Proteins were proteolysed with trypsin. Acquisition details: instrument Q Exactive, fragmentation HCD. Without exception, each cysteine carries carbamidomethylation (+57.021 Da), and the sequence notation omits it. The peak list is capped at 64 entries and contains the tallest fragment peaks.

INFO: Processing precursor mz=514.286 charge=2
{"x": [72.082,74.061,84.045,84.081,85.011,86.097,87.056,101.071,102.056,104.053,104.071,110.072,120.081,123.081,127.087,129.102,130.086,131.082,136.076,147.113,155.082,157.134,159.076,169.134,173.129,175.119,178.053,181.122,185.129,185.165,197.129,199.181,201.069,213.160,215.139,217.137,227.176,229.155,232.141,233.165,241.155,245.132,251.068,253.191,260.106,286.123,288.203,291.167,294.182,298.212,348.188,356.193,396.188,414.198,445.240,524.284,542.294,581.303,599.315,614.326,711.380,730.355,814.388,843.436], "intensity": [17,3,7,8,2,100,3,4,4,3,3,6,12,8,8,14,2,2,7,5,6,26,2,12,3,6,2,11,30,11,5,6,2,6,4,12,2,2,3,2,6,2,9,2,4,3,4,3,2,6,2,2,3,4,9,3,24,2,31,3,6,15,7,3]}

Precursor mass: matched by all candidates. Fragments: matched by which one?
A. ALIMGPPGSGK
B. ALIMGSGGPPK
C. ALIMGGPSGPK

A, i.e. ALIMGPPGSGK.

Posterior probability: 99%
Marked peaks:
m/z 147.113: y1
m/z 291.167: y3
m/z 348.188: y4
m/z 445.240: y5
m/z 542.294: y6
m/z 599.315: y7
m/z 730.355: y8
m/z 843.436: y9
m/z 185.129: b2
m/z 298.212: b3
m/z 129.102: y1-H2O
m/z 130.086: y1-NH3
m/z 524.284: y6-H2O
m/z 581.303: y7-H2O
m/z 157.134: a2
m/z 127.087: GP-CO internal
m/z 155.082: GP internal
m/z 199.181: LI-CO internal
m/z 217.137: IM-CO internal
m/z 227.176: LI internal
m/z 245.132: IM internal
m/z 286.123: MGP internal
m/z 396.188: PPGSG internal
m/z 84.081: imm K-NH3
m/z 86.097: imm L/I
m/z 104.053: imm M